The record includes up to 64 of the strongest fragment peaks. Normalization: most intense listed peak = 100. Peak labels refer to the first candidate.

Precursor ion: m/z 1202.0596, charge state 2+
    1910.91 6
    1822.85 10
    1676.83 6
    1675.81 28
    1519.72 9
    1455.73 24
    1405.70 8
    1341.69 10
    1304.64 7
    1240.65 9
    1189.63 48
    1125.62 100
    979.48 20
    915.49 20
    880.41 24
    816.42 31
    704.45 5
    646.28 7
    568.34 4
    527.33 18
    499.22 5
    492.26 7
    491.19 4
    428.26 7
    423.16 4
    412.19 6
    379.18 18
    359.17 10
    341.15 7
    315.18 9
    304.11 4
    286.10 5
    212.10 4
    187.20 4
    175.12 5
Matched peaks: 175.12 is y1, 286.10 is int SES-H2O, 304.11 is int SES, 315.18 is y3-CH4SO, 379.18 is y3, 412.19 is b5-H2O, 428.26 is y4-CH4SO, 492.26 is y4, 499.22 is b6-H2O, 527.33 is y5-CH4SO, 646.28 is b7-H2O, 880.41 is y8, 915.49 is y9-CH4SO, 979.48 is y9, 1125.62 is y11-CH4SO, 1189.63 is y11, 1240.65 is y12-CH4SO, 1304.64 is y12, 1341.69 is y13-CH4SO, 1405.70 is y13, 1455.73 is y14-CH4SO, 1519.72 is y14
Rank 1: AAASESFGYNTDPIVSSDVIGM(ox)R (highly likely)
Molecular formula: C102H159N27O38S; Precursor error: -0.6 ppm; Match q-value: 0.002; Precursor neutral mass: 2402.105 Da; Order taken from the database: A1-Y9, P13-I14, S16-V19, G21-M22

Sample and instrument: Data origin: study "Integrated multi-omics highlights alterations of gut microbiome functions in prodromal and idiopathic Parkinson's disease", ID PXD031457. Recorded for this sample: organism: human gut metagenome; material: feces. Digest: trypsin. The mass spectrometer used for acquisition was Q Exactive HF.